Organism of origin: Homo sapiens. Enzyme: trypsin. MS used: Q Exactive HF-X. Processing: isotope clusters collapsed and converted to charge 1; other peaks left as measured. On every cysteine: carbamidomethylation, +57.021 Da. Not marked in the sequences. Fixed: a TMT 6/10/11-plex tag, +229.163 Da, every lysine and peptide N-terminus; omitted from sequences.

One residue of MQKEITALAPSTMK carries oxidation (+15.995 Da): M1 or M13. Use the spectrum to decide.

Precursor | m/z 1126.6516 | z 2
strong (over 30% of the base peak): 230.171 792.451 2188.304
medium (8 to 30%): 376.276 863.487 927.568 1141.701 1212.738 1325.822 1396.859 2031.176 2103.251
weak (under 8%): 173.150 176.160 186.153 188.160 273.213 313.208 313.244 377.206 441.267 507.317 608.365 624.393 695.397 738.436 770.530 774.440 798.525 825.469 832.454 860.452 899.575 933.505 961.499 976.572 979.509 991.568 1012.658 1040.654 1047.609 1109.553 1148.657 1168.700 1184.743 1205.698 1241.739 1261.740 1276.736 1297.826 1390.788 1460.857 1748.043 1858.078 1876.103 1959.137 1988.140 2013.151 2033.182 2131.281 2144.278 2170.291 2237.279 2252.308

It is M1, and not M13, that fits y2 at 507.317, y5 at 792.451 and y6 at 863.487. Position of the modification: M1. Written out: M(ox)QKEITALAPSTMK.

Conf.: 99%
Annotation:
ion	m/z
y1	376.276
y2	507.317
y3	608.365
y4	695.397
y5	792.451
y6	863.487
y7	976.572
y8	1047.609
y9	1148.657
y10	1261.740
y11	1390.788
y12	1748.043
y13	1876.103
b1	377.206
b4	991.568
b6	1205.698
b7	1276.736
b9	1460.857
y5-18	774.440
y13-18	1858.078
b2-64	441.267
b3-64	798.525
b4-64	927.568
b5-64	1040.654
b6-64	1141.701
b7-64	1212.738
b8-64	1325.822
b9-64	1396.859
parent	2252.308
cleaved tag	230.171